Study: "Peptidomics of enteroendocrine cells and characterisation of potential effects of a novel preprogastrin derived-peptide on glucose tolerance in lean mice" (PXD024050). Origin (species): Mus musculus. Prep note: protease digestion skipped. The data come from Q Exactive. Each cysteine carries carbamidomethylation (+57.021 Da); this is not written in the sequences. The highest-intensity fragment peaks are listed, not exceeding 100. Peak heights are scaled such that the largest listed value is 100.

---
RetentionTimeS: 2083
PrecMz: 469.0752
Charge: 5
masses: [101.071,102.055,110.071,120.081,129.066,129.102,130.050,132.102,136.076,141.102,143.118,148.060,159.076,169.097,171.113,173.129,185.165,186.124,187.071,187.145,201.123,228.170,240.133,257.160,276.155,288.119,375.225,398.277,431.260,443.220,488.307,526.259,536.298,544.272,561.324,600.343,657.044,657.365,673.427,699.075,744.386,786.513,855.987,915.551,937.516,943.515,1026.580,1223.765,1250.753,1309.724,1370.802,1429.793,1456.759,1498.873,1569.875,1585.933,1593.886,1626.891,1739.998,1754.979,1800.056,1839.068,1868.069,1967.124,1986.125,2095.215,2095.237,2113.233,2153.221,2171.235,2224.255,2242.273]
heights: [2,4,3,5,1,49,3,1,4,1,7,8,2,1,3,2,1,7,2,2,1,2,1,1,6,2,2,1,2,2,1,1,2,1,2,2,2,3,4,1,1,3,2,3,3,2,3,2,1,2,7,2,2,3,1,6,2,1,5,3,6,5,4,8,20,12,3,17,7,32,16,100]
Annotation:
148.060	y1
276.155	y2
375.225	y3
488.307	y4
673.427	y6
786.513	y7
915.551	y8
1370.802	y12
1585.933	y14
1800.056	y16
1986.125	y18
2171.235	y20
2242.273	y21
171.113	b2
1967.124	b19
130.050	y1-H2O
1026.580	y9-NH3
2153.221	y20-H2O
2224.255	y21-H2O
143.118	a2
129.066	int(AG)
159.076	int(GE-CO)
173.129	int(LS-CO)
186.124	int(GK)
187.071	int(GE)
201.123	int(LS)
228.170	int(VK)
257.160	int(QK)
288.119	int(GET)
398.277	int(GKLV)
101.071	Q immonium
102.055	E immonium
Rank 1: VAGKGETLSKAQKQELGKLVKE, 0.99
PTMs: none
Bonds covered: 13 of 21
Neutral mass: 2340.340 Da
Order not fixed by the main ion series: G3-K4, G5-E6, T7-L8, S9-K10, A11-Q14, G17-K18